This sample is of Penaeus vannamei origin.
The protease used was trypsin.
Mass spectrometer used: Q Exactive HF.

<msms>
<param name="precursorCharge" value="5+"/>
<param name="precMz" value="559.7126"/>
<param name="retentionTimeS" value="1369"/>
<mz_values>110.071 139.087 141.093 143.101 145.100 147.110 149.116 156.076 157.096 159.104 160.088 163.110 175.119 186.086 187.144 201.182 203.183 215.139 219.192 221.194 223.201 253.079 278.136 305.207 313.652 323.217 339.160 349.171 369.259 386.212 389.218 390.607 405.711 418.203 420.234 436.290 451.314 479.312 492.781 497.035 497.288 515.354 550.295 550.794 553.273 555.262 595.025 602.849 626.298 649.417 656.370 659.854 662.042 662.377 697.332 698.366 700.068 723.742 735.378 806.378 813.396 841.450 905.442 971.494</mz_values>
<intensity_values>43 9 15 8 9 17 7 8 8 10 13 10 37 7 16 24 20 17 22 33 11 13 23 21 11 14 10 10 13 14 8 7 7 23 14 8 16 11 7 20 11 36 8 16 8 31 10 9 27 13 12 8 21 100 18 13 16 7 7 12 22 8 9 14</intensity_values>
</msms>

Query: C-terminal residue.
Residue: arginine (R).

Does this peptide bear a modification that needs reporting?
Yes. Modification entry: an iTRAQ 8-plex tag on the N-terminus, an iTRAQ 8-plex tag on K1 and an iTRAQ 8-plex tag on K2.

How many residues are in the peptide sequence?
Residues: 16.

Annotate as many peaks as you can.
110.071: imm H
175.119: y1
278.136: y4++
313.652: y5++
349.171: y6++
369.259: b1++
390.607: b2+++
405.711: y7++
418.203: y3
436.290: b3+++
479.312: b4+++
555.262: y4
595.025: b7+++
626.298: y5
662.377: b9+++
697.332: y6
700.068: b10+++
723.742: b11+++

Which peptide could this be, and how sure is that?
(itraq8)-K(itraq8)K(itraq8)HEAFESDLAAHQDR
Conf.: very high
Other contenders: none found

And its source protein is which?
Putative alpha-actinin, sarcomeric isoform X2 (C7M84_004825, A0A423TJG5), residues 314 to 329.

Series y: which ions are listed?
y1, y3, y4, y5, y6 and y7.

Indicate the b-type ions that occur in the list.
b1, b2, b3, b4, b7, b9, b10 and b11.